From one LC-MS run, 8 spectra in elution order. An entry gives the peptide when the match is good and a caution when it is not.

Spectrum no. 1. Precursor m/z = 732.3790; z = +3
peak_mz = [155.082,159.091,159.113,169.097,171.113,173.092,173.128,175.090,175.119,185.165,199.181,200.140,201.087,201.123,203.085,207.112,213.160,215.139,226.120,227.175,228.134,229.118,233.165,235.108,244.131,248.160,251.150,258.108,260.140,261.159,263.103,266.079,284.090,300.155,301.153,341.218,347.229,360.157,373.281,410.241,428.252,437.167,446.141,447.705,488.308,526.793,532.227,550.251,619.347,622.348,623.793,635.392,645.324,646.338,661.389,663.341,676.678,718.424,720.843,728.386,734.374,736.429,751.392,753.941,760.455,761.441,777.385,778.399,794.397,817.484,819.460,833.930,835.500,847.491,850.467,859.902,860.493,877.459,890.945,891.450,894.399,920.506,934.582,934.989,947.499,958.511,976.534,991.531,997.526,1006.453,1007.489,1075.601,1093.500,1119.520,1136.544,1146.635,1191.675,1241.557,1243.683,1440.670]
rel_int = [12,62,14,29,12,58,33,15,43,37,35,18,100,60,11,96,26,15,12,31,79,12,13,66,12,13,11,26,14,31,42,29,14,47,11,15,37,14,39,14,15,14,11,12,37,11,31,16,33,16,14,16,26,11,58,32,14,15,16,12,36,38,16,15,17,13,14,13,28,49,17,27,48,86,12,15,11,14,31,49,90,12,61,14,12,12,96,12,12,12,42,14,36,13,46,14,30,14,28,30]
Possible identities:
1) SFSDLLSNSPAVESVNSIVTK isolated at M+1 (prob. 0.98)
Assigned peaks: y2 248.160; y3 347.229; y6 661.389; y7 760.455; y8 847.491; y9 976.534; y10 1075.601; y11 1146.635; y12 1243.683; y12²⁺ 622.348; b2 235.108; b4 437.167; b5 550.251; b6 663.341; b11 1119.520; y9-H2O 958.511; b6-H2O 645.324; a2 207.112; internal-AVE 300.155; internal-SVN 301.153; internal-LLSN 428.252

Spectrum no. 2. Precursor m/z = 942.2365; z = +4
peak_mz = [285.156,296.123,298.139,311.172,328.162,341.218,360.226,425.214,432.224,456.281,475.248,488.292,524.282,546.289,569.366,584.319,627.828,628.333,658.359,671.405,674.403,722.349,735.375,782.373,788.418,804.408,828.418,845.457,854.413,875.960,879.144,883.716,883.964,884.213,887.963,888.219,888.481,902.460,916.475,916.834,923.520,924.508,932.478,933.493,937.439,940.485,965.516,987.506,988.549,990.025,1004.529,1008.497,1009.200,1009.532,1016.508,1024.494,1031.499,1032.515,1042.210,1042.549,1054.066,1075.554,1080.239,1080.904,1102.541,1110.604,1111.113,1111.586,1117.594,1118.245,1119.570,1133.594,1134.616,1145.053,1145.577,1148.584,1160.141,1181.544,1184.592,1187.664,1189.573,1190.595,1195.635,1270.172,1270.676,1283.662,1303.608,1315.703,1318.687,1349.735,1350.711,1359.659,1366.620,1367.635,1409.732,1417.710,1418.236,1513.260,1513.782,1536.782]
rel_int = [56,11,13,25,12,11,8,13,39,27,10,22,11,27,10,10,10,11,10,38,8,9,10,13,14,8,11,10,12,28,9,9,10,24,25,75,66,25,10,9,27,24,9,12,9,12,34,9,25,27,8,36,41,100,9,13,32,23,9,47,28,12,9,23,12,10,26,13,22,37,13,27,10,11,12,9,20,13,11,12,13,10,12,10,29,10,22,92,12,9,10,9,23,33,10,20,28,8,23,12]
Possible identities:
1) ESPVNNVMFLDEAVIKVEPALSQHESLNFPVGVR isolated at M+1 (prob. 0.40)
2) ESPVNN(deam)VMFLDEAVIKVEPALSQHESLNFPVGVR (prob. 0.10)
3) ESPVN(deam)NVMFLDEAVIKVEPALSQHESLNFPVGVR (prob. 0.05)
Assigned peaks (top candidate): y6 674.403; y9 988.549; y10 1117.594; y11²⁺ 627.828; y13²⁺ 735.375; y16²⁺ 875.960; y17²⁺ 940.485; y18²⁺ 990.025; y19²⁺ 1054.066; y20²⁺ 1110.604; y21²⁺ 1160.141; y26³⁺ 965.516; y27³⁺ 1009.200; y28³⁺ 1042.210; y29³⁺ 1080.239; y30³⁺ 1118.245; y32⁴⁺ 887.963; b21²⁺ 1148.584; b31³⁺ 1145.577; b3-H2O 296.123; b7-H2O 722.349; y11²⁺ M+1 628.333; y32⁴⁺ M+1 888.219; y27³⁺ M+1 1009.532; y28³⁺ M+1 1042.549; y20²⁺ M+1 1111.113

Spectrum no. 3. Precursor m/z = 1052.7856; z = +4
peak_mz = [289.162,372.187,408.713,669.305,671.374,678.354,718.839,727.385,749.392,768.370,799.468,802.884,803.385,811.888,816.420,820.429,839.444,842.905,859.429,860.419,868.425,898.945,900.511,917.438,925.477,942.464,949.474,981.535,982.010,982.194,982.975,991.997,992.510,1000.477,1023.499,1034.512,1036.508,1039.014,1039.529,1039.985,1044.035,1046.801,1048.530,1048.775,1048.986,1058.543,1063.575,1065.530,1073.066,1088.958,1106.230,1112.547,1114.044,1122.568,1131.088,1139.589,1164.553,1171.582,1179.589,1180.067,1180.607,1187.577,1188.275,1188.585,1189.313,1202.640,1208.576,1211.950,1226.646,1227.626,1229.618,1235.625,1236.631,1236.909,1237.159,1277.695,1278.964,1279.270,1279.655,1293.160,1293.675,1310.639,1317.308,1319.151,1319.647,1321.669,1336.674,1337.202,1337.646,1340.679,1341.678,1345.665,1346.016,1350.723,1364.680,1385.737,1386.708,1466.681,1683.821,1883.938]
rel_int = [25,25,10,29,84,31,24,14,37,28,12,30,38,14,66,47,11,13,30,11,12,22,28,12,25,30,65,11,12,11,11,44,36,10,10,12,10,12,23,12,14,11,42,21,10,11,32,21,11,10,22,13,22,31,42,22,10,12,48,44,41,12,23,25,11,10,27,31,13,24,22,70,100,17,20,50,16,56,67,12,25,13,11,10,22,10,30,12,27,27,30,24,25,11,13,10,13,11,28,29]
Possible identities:
1) TAAQMAAFVGHHDVVSLINNFVSIDDLNYYTKPQGLEK isolated at M+2 (prob. 0.95)
Assigned peaks: y6 671.374; y7 799.468; y8 900.511; y9 1063.575; y10 1226.646; y11 1340.679; y12²⁺ 727.385; y14 1683.821; y15²⁺ 898.945; y16 1883.938; y16²⁺ 942.464; y17²⁺ 991.997; y18²⁺ 1065.530; y19²⁺ 1122.568; y20²⁺ 1179.589; y24²⁺ 1385.737; y34³⁺ 1278.964; y35³⁺ 1321.669; b4 372.187; b13²⁺ 669.305; b14²⁺ 718.839; b15²⁺ 768.370; b16²⁺ 811.888; b17²⁺ 868.425; b19²⁺ 982.010; b20²⁺ 1039.014; b21²⁺ 1112.547; b25²⁺ 1319.647; b29³⁺ 1048.530; y19-NH3²⁺ 1114.044; y21-NH3²⁺ 1227.626; b16-H2O²⁺ 802.884; b16-NH3²⁺ 803.385; b17-H2O²⁺ 859.429; b25-H2O²⁺ 1310.639; y11 M+1 1341.678

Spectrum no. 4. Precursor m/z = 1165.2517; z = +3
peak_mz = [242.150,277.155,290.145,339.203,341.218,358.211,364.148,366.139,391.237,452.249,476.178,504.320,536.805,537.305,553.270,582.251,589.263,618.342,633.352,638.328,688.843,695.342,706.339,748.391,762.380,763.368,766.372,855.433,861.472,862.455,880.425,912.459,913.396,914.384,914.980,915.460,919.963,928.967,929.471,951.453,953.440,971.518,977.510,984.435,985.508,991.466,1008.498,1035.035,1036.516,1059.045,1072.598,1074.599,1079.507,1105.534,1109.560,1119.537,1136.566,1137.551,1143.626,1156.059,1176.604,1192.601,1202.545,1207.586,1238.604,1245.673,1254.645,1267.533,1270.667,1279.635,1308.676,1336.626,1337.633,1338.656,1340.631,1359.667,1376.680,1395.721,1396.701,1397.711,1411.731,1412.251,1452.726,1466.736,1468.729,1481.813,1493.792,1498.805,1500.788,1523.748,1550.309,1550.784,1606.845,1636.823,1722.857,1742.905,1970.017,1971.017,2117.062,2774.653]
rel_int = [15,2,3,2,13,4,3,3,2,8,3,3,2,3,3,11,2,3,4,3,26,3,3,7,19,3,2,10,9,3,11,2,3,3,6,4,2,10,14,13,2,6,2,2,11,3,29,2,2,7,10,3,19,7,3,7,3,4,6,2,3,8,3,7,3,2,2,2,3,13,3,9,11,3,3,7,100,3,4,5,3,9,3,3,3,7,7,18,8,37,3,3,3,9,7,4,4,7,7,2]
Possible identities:
1) KVYIEDLKEEFVTDFIFPSLQANAIYEDR isolated at M+1 (prob. 0.99)
Assigned peaks: y2 290.145; y4 582.251; y5 695.342; y6 766.372; y7 880.425; y8 951.453; y9 1079.507; y10 1192.601; y11 1279.635; y12 1376.680; y12²⁺ 688.843; y13 1523.748; y13²⁺ 762.380; y14 1636.823; b3 391.237; b4 504.320; b5 633.352; b6 748.391; b7 861.472; b12 1493.792; b14²⁺ 855.433; b15²⁺ 928.967; b16 1970.017; b16²⁺ 985.508; b17 2117.062; b17²⁺ 1059.045; y12-NH3 1359.667; b15-H2O²⁺ 919.963; internal-LQ 242.150; internal-YI 277.155; internal-IFP 358.211; internal-TDF 364.148; b15²⁺ M+1 929.471; b16 M+1 1971.017

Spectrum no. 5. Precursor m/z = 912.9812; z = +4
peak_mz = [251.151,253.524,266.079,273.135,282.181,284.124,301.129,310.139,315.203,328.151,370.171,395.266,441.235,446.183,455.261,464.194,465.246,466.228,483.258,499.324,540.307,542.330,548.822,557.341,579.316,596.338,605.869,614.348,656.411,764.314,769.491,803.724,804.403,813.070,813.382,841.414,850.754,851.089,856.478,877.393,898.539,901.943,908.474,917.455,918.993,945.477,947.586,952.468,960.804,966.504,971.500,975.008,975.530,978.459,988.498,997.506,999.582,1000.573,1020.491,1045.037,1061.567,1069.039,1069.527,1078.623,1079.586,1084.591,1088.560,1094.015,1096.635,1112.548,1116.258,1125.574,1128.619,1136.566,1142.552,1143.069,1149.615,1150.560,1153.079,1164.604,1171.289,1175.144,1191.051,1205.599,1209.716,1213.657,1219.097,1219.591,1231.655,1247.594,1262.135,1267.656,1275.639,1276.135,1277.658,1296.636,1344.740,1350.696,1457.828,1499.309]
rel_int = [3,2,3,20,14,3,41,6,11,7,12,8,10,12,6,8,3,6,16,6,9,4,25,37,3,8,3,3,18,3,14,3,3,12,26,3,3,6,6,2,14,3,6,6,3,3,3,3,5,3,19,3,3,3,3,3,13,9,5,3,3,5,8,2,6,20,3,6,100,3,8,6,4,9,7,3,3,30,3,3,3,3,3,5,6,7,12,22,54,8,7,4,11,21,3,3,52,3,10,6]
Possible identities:
1) HYYWNLTNEGITYLRDFLHLPTEIVPATLR isolated at M+3 (prob. 0.99)
Assigned peaks: y5 557.341; y6 656.411; y7 769.491; y8 898.539; y9 999.582; y10 1096.635; y10²⁺ 548.822; y11 1209.716; y27³⁺ 1061.567; b2 301.129; b3 464.194; b5 764.314; b6 877.393; b7 978.459; b16²⁺ 1020.491; b17²⁺ 1094.015; b18²⁺ 1150.560; b19²⁺ 1219.097; b19³⁺ 813.070; b20²⁺ 1275.639; b20³⁺ 850.754; b24³⁺ 997.506; y5-NH3 540.307; y10-H2O 1078.623; b3-H2O 446.183; a2 273.135; internal-LH 251.151; internal-PTE-H2O 310.139; internal-PTE 328.151; internal-LPTE 441.235; b20³⁺ M+1 851.089; b19²⁺ M+1 1219.591; b20²⁺ M+1 1276.135

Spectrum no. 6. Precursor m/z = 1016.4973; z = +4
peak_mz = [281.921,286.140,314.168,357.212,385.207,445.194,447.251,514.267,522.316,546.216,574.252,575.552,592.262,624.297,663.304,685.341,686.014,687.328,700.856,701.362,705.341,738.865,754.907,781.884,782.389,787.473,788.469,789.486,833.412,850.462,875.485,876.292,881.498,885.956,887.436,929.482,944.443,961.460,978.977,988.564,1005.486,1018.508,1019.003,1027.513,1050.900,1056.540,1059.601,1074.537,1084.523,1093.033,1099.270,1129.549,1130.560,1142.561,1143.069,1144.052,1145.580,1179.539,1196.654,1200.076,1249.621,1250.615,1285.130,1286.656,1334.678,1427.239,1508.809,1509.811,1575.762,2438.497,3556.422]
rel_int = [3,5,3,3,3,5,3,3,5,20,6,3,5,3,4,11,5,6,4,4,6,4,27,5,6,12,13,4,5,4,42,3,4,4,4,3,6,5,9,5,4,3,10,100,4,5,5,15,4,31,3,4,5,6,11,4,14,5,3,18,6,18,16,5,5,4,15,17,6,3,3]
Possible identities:
1) SLDEFLQQLASC(cam)VAVDVMPGEFDPTNHALPQQPLHR isolated at M+3 (prob. 0.99)
Assigned peaks: y4 522.316; y7 875.485; y8 988.564; y9 1059.601; y10 1196.654; y13 1508.809; y13²⁺ 754.907; y15²⁺ 885.956; y17²⁺ 978.977; y18²⁺ 1027.513; y18³⁺ 685.341; y19²⁺ 1093.033; y20²⁺ 1142.561; y21²⁺ 1200.076; y22²⁺ 1249.621; y23²⁺ 1285.130; y24²⁺ 1334.678; b4 445.194; b5 592.262; b6 705.341; b7 833.412; b8 961.460; b9 1074.537; b10 1145.580; y18-H2O²⁺ 1018.508; y18-NH3²⁺ 1019.003; y19-NH3²⁺ 1084.523; b5-H2O 574.252; b6-H2O 687.328; b8-NH3 944.443; b9-H2O 1056.540; internal-AVD 286.140; internal-VDV 314.168; internal-VAVD 385.207; internal-PGEFD 546.216; y20²⁺ M+1 1143.069; y13 M+1 1509.811

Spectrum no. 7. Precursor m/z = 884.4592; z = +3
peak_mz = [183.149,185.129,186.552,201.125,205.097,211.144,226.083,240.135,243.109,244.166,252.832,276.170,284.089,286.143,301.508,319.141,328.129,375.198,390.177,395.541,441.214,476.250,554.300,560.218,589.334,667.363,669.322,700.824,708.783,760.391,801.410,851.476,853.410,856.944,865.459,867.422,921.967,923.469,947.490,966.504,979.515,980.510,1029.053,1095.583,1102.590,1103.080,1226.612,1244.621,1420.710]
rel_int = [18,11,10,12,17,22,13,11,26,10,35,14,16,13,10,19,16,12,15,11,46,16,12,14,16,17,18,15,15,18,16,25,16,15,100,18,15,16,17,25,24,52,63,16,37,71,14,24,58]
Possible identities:
1) GFNQFVLDPIFKMFDAIMNFKK isolated at M+1 (prob. 0.99)
Assigned peaks: y5 667.363; y7 851.476; y8 966.504; y10 1244.621; y12²⁺ 760.391; y14²⁺ 865.459; y16²⁺ 979.515; y17²⁺ 1029.053; y18²⁺ 1102.590; b2 205.097; b3 319.141; y9-H2O 1095.583; y10-H2O 1226.612; y14-NH3²⁺ 856.944; internal-FNQ 390.177

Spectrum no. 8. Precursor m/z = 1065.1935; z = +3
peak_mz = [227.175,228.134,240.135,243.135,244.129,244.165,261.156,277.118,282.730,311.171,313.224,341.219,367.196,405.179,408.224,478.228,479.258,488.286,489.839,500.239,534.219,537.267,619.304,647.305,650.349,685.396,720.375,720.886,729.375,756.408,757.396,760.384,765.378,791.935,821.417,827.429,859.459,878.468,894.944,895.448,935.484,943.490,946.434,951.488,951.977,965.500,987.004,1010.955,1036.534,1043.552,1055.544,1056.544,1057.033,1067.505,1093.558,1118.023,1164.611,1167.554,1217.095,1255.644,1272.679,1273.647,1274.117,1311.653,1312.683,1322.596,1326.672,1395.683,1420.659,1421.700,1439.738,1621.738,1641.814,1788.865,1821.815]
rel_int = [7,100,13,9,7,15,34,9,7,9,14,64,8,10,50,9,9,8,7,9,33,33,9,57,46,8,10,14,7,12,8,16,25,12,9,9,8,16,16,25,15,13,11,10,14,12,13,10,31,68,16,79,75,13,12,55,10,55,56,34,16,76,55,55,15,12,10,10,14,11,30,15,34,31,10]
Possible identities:
1) AGFEEIIVVTLEAEAAEVSHALTMYC(cam)NPK isolated at M+1 (prob. 0.90)
Assigned peaks: y2 244.165; y12 1420.659; y17²⁺ 946.434; y18²⁺ 1010.955; y19²⁺ 1067.505; y20²⁺ 1118.023; y21²⁺ 1167.554; y22²⁺ 1217.095; y23²⁺ 1273.647; b4 405.179; b5 534.219; b6 647.305; b7 760.384; b8 859.459; a6 619.304

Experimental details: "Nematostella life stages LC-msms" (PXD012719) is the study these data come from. Sample source (organism): Nematostella vectensis. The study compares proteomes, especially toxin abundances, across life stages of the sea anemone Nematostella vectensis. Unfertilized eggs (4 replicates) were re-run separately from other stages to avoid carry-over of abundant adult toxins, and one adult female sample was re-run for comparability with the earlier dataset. Enzyme: trypsin. Acquired on Q Exactive with HCD.